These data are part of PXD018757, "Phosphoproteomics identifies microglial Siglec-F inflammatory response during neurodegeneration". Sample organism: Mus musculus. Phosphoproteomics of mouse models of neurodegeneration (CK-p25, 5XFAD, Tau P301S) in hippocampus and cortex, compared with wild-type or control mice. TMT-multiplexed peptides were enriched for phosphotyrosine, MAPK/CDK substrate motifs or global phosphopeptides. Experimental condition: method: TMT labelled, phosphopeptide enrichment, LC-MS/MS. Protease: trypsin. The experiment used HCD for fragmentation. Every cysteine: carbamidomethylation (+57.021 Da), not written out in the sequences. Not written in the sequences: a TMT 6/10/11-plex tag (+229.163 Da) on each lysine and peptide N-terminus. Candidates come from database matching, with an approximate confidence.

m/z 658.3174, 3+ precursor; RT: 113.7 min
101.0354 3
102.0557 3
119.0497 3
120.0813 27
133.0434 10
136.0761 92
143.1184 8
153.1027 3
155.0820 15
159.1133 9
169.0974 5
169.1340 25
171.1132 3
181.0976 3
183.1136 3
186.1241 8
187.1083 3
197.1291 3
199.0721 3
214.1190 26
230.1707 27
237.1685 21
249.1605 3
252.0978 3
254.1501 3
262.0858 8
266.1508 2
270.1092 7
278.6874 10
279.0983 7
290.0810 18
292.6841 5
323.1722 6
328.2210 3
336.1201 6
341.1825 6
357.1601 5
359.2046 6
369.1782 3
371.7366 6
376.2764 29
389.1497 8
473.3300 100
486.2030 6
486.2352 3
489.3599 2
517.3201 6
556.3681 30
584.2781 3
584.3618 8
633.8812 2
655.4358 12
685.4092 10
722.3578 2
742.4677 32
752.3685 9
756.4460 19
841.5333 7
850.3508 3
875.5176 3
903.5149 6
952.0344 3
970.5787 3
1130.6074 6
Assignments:
| m/z | ion |
|---|---|
| 376.2764 | y1 |
| 473.3300 | y2 |
| 237.1685 | y2++ |
| 655.4358 | b4 |
| 102.0557 | immonium E |
| 133.0434 | immonium C(cam) |
| 230.1707 | intact tag |
Potential peptides:
* LLAQHAT(ph)S(ph)ECPK, probability 0.85
* none of these, probability 0.15
Modifications: phosphorylation on T7 and phosphorylation on S8
Formula: C73[13C]8H137N19[15N]2O29P2S
Theoretical neutral mass: 1971.9296 Da
Precursor error: +0.4 ppm
Cleavages seen: 3 of 11
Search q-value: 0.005
Protein match: TNF receptor-associated factor 4 (Traf4, Q61382)
Species: Mus musculus